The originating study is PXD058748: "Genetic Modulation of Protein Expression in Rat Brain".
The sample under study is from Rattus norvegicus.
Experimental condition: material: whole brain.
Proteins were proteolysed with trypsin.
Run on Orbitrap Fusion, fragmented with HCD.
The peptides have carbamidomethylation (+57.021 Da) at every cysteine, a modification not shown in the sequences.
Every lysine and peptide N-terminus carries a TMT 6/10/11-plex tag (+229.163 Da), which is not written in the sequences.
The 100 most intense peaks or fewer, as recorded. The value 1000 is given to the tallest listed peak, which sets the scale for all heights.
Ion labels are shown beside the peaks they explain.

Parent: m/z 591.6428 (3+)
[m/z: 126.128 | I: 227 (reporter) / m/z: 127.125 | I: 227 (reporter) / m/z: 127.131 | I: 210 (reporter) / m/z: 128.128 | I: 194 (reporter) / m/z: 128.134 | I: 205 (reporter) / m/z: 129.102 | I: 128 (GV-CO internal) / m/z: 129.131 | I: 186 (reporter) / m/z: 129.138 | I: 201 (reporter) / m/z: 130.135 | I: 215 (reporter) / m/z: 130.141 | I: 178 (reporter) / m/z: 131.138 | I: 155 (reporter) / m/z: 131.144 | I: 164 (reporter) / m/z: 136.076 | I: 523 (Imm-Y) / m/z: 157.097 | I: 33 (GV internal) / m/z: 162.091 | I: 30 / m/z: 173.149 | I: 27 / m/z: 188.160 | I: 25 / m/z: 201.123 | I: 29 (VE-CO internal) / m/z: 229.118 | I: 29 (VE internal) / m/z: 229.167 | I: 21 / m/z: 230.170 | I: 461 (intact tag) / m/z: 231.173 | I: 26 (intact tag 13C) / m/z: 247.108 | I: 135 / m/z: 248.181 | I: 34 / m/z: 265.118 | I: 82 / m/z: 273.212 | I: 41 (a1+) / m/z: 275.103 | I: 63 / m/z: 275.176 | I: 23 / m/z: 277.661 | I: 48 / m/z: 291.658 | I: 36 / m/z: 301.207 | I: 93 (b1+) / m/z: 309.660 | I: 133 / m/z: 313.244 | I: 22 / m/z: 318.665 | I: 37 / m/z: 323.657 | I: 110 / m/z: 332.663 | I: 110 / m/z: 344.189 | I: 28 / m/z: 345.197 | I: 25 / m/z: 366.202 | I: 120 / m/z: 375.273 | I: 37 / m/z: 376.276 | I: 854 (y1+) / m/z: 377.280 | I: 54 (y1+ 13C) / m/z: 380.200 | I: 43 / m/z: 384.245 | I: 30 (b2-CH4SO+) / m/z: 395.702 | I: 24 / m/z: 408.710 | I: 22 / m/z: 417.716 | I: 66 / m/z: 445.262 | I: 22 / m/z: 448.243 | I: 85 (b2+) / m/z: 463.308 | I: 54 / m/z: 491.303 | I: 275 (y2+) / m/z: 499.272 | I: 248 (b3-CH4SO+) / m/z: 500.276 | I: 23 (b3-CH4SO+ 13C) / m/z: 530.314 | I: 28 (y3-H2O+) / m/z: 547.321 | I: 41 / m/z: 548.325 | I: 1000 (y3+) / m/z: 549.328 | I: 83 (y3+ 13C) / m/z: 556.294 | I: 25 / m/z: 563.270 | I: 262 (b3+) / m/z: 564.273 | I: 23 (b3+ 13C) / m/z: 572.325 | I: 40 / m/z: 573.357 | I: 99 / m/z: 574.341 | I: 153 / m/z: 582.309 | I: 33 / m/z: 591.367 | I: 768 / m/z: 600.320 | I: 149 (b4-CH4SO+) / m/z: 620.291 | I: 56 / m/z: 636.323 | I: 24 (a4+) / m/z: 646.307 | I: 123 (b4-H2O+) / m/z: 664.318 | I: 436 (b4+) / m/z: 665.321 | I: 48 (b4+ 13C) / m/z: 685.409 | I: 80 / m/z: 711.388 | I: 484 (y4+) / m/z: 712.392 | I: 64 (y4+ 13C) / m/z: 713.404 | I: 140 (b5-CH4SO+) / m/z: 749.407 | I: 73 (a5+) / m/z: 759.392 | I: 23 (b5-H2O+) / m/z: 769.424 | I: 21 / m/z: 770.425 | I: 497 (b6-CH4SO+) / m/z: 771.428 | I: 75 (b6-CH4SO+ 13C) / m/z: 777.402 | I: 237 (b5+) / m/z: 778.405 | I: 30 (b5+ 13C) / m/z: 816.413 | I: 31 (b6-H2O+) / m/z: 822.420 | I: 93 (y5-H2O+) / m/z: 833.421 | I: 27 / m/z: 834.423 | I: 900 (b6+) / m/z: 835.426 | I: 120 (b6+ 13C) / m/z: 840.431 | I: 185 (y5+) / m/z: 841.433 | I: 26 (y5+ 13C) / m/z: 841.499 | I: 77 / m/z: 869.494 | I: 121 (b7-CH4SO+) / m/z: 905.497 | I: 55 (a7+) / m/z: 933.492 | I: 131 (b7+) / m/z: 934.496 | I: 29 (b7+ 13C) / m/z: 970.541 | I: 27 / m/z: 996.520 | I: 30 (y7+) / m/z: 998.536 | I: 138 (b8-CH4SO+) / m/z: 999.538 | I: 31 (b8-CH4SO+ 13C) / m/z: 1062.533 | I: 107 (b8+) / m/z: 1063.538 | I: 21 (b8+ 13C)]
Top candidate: AM(ox)DTLGVEYGDK 99%
Formula: C71[13C]8H127N15[15N]2O26S | Explained intensity: 79% | Bond coverage: 11 of 11 | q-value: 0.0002 | Measured neutral mass: 1771.907 Da | Order not shown by the fragments: none